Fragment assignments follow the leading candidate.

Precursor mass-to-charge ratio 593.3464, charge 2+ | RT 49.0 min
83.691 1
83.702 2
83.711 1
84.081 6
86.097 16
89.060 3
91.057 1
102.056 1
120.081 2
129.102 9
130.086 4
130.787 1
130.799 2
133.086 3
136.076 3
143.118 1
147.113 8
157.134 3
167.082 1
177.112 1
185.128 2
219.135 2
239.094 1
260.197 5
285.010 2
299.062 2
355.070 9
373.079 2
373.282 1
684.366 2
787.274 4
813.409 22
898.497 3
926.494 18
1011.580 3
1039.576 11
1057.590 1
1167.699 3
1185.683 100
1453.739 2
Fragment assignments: 84.08 [immonium K-NH3] | 86.10 [immonium L/I] | 102.06 [immonium E] | 129.10 [y1-H2O] | 130.09 [y1-NH3] | 143.12 [a2] | 147.11 [y1] | 260.20 [y2] | 373.28 [y3] | 684.37 [b6] | 813.41 [b7] | 898.50 [a8] | 926.49 [b8] | 1011.58 [a9] | 1039.58 [b9] | 1185.68 [parent]
ID: LGEREVELLK (0.45); else AVREEVEILK (0.45)
Another sequence also explains some of the peaks.
Precursor neutral mass: 1184.678 Da

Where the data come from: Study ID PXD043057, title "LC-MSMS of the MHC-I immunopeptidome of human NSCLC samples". Species: Homo sapiens. The sample: material: lung tumor tissue; clinical group: non-small cell lung carcinoma; extract: MHC class I immunoprecipitation (W6/32), eluted peptides. The samples were not digested with a protease. The experiment used orbitrap as its mass spectrometer.